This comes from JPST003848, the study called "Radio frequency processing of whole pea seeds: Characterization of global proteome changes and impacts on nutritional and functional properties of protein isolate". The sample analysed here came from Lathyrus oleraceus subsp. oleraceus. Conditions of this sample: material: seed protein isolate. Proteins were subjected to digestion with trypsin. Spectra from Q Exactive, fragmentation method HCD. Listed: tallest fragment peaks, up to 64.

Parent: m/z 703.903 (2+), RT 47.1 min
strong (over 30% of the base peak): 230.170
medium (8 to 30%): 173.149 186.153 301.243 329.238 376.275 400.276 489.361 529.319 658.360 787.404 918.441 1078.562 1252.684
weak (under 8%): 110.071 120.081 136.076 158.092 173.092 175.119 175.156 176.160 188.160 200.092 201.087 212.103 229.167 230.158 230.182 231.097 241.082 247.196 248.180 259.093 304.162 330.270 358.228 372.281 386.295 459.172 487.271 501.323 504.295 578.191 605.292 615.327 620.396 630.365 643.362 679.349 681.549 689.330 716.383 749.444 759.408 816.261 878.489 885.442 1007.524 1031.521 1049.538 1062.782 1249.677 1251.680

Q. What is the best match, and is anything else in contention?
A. (+229.16)-VAEEEMLK(+229.16)
Reliability: 99%
Other contenders: n/a

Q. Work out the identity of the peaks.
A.
ion	m/z
internal AE-CO	173.092
internal AE	201.087
whole tag	230.170
internal EE-CO	231.097
internal EE-H2O	241.082
internal EE	259.093
a1	301.243
b1	329.238
a2	372.281
y1	376.275
b2	400.276
internal AEEE	459.172
y2	489.361
a3	501.323
b3	529.319
y3	620.396
a4	630.365
b4	658.360
y4	749.444
a5	759.408
b5	787.404
y5	878.489
b6	918.441
y6	1007.524
b7	1031.521
y7	1078.562

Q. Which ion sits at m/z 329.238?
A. m/z 329.238 represents b1, namely the first residue (V), charge 1+.

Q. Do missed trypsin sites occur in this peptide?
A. No.

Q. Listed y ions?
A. y1, y2, y3, y4, y5, y6 and y7.

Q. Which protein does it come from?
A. Uncharacterized protein (KIW84_050848, A0A9D4WKU0, Pisum sativum), residues 176 to 183 (shared; other genes: 2).